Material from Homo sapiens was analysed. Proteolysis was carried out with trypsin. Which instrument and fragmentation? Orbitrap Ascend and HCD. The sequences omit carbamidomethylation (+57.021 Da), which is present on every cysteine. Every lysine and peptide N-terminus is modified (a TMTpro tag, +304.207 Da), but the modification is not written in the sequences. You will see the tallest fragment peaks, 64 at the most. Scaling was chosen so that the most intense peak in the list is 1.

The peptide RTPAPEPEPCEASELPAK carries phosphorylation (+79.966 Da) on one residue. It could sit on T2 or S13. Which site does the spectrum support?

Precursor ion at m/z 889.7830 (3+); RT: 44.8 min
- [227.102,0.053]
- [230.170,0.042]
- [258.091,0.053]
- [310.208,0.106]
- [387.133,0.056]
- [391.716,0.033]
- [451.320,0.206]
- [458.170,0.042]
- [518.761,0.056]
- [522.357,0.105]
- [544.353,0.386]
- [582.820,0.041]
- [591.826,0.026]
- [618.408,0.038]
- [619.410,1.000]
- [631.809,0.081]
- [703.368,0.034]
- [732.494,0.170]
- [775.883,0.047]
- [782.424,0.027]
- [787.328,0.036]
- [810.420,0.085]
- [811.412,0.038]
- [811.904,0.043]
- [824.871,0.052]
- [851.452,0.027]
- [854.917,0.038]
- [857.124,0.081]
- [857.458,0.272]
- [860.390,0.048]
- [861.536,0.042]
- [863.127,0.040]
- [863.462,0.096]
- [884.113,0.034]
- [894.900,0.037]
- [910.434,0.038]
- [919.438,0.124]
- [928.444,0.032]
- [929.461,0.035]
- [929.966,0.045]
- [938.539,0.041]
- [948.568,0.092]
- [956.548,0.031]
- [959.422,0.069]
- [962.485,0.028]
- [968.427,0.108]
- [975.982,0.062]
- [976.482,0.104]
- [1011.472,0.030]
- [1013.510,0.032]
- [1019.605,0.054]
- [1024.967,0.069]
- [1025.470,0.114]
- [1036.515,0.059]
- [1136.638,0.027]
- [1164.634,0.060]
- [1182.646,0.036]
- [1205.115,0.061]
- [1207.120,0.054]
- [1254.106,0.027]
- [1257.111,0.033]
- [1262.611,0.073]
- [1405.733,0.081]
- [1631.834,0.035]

Checked against b8++ at 631.809, b4 at 810.420 and y6 at 948.568: T2 fits, no fit for S13. The modified site is T2, giving RT[+79.9663]PAPEPEPCEASELPAK.

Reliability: very high
Fragment annotation:
m/z 227.102: int. PE
m/z 258.091: int. PC
m/z 310.208: y3++
m/z 387.133: int. EPC
m/z 451.320: y1
m/z 458.170: int. PCEA
m/z 518.761: b6++
m/z 522.357: y2
m/z 544.353: b2-H3PO4
m/z 582.820: b8-H3PO4++
m/z 619.410: y3
m/z 631.809: b8++
m/z 703.368: y10++
m/z 732.494: y4
m/z 775.883: b11-H3PO4++
m/z 782.424: a4
m/z 810.420: b4
m/z 824.871: b11++
m/z 854.917: b13-H3PO4++
m/z 857.124: precursor-H3PO4+++
m/z 860.390: b12++
m/z 861.536: y5
m/z 884.113: precursor-NH3+++
m/z 894.900: b13-H2O++
m/z 919.438: b14-H3PO4++
m/z 929.461: y14++
m/z 929.966: y14++ isotope
m/z 938.539: b6-H3PO4
m/z 948.568: y6
m/z 959.422: b14-H2O++
m/z 968.427: b14++
m/z 975.982: b15-H3PO4++
m/z 976.482: b15-H3PO4++ isotope
m/z 1013.510: y16++
m/z 1019.605: y7
m/z 1024.967: b15++
m/z 1025.470: b15++ isotope
m/z 1036.515: b6
m/z 1164.634: b8-H3PO4
m/z 1262.611: b8
m/z 1405.733: y10
m/z 1631.834: y12